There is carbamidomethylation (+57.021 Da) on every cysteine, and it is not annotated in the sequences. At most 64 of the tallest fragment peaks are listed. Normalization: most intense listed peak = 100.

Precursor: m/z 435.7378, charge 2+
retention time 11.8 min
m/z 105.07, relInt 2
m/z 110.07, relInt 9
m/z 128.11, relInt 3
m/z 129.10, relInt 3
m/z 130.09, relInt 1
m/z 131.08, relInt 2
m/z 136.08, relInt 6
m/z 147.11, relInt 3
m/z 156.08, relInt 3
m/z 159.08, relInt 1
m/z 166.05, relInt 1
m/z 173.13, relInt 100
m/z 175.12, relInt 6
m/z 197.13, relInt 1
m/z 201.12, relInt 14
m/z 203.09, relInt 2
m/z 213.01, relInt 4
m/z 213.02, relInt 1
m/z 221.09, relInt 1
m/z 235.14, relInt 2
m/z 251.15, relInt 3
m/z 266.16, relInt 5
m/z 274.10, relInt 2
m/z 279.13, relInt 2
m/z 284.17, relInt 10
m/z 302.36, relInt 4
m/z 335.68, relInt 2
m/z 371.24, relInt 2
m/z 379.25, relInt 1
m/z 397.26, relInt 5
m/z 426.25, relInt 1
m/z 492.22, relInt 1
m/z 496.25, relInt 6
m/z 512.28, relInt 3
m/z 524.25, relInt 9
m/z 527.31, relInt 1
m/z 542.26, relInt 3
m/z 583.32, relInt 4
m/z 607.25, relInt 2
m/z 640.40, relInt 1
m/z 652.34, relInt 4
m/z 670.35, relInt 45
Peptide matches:
  SISADLHK, 99%
Molecular formula: C37H63N11O13; Bonds covered: 6 of 7; Protein: Probable sphingosine-1-phosphate lyase (lpg2176, Q5ZTI6); Protein positions: 353-360; Species: Legionella pneumophila; Cleavage: one end was not made by the enzyme; Stretches of unproven order: S1-I2
Assigned peaks: 110.07 [imm H] | 129.10 [y1-H2O] | 130.09 [y1-NH3] | 131.08 [internal-SA-CO] | 147.11 [y1] | 159.08 [internal-SA] | 173.13 [a2] | 201.12 [b2] | 251.15 [internal-LH] | 266.16 [y2-H2O] | 274.10 [internal-SAD] | 284.17 [y2] | 335.68 [y6++] | 379.25 [y3-H2O] | 397.26 [y3] | 512.28 [y4] | 583.32 [y5] | 652.34 [y6-H2O] | 670.35 [y6]

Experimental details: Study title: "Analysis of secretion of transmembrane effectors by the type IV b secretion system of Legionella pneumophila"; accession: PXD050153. Organism of origin: Legionella pneumophila. Protease: trypsin. Run on Q Exactive, fragmented with HCD.